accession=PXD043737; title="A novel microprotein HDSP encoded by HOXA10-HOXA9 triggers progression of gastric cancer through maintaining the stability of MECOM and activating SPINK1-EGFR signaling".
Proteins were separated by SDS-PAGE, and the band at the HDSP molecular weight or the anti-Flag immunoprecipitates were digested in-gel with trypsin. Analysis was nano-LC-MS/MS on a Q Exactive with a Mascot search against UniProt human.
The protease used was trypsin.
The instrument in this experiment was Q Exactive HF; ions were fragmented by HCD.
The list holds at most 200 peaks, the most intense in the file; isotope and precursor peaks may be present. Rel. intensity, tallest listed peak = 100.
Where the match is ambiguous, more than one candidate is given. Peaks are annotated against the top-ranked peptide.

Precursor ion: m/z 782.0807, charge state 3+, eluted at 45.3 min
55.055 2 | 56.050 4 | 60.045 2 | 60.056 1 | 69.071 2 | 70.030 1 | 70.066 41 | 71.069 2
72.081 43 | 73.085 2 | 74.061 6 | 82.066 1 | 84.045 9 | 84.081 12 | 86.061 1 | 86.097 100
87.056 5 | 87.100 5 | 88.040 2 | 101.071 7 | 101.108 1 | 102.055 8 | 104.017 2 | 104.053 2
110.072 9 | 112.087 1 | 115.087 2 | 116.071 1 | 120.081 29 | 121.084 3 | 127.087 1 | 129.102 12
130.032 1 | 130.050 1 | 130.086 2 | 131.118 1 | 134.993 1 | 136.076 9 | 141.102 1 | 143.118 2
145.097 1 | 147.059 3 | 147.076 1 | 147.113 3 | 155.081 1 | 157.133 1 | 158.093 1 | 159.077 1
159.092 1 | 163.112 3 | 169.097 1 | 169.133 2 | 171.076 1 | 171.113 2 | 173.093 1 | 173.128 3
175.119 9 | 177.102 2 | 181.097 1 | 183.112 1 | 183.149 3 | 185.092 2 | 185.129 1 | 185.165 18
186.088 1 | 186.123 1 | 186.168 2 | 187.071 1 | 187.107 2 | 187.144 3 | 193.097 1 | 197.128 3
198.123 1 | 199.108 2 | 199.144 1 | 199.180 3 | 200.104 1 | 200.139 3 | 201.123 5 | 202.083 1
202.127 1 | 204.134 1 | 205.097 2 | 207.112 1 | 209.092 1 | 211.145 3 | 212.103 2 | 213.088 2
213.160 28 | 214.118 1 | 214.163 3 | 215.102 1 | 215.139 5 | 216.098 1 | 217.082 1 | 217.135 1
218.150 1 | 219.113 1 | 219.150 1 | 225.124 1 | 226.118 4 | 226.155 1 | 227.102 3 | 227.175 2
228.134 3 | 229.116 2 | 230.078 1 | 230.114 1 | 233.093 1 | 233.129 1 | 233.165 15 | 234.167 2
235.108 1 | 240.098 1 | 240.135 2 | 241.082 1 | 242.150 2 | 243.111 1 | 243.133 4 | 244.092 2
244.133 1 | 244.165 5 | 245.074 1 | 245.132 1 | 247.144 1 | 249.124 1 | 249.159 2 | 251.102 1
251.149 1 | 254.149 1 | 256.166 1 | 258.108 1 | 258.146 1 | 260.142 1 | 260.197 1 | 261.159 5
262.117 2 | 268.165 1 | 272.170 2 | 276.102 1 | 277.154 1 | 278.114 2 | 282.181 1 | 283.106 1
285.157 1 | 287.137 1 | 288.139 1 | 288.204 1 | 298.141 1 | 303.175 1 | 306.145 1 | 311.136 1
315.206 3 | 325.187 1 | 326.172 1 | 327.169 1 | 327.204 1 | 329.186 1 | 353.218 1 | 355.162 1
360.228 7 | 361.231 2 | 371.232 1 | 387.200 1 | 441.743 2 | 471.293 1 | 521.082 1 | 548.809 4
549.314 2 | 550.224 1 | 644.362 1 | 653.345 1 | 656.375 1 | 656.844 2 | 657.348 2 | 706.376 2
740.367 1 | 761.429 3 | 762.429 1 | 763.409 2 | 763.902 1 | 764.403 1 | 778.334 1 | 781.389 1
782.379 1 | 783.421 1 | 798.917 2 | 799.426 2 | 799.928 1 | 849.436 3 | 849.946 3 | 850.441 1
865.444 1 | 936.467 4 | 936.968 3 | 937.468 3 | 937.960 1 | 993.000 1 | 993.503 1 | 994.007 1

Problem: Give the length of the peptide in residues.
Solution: It has 20 residues.

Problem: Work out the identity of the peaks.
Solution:
- 175.12: y1+ +R
- 441.74: y7++
- 548.81: y9++ +TI
- 656.84: y11++ +TD
- 706.38: y12++ +V
- 763.41: y13++ +N
- 798.92: y14++ +A
- 849.44: y15++ +T
- 936.47: y16++ +C[Propionamide]
- 993.00: y17++ +I
- 213.16: b2+ +VL
- 360.23: b3+ +F
- 158.09: y1-NH3+
- 865.44: y7-NH3+
- 185.17: a2+
- 145.10: internal TA-CO
- 155.08: internal TA-H2O
- 173.09: internal TA
- 173.13: internal VT-CO
- 183.11: internal VT-H2O
- 183.15: internal IP-CO
- 186.09: internal AN
- 186.12: internal NV-CO
- 187.14: internal TI-CO
- 197.13: internal TI-H2O
- 199.11: internal PE-CO
- 201.12: internal VT
- 209.09: internal PE-H2O
- 211.15: internal IP
- 214.12: internal NV
- 215.14: internal TI
- 217.08: internal TD
- 227.10: internal PE
- 233.17: internal LF-CO
- 260.14: internal IC[Propionamide]-CO
- 261.16: internal LF
- 276.10: internal C[Propionamide]T
- 285.16: internal ANV
- 287.14: internal TAN
- 288.14: internal IC[Propionamide]
- 70.07: P immonium
- 72.08: V immonium
- 74.06: T immonium
- 84.05: E-H2O immonium
- 86.10: L/I immonium
- 87.06: N immonium
- 88.04: D immonium
- 102.06: E immonium
- 112.09: R-NH3 immonium
- 120.08: F immonium
- 71.07: P immonium M+1
- 73.09: V immonium M+1
- 87.10: L/I immonium M+1
- 121.08: F immonium M+1
- 186.17: a2+ M+1
- 202.13: internal VT M+1
- 214.16: b2+ M+1
- 234.17: internal LF-CO M+1
- 361.23: b3+ M+1
- 549.31: y9++ M+1
- 657.35: y11++ M+1
- 799.43: y14++ M+1
- 799.93: y14++ M+2
- 936.97: y16++ M+1
- 937.47: y16++ M+2
- 993.50: y17++ M+1
- 994.01: y17++ M+2

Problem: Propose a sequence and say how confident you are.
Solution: VLFIC[Propionamide]TANVTDTIPEPLRDR
Certainty: very strong, 99%

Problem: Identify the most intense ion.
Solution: At m/z 86.097 the ion is L/I immonium, which denotes the immonium ion of leucine or isoleucine.

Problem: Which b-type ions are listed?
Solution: b2 and b3.

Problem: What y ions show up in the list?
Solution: y1, y7, y9, y11, y12, y13, y14, y15, y16 and y17.

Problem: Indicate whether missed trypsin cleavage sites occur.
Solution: Missed after R18; count 1.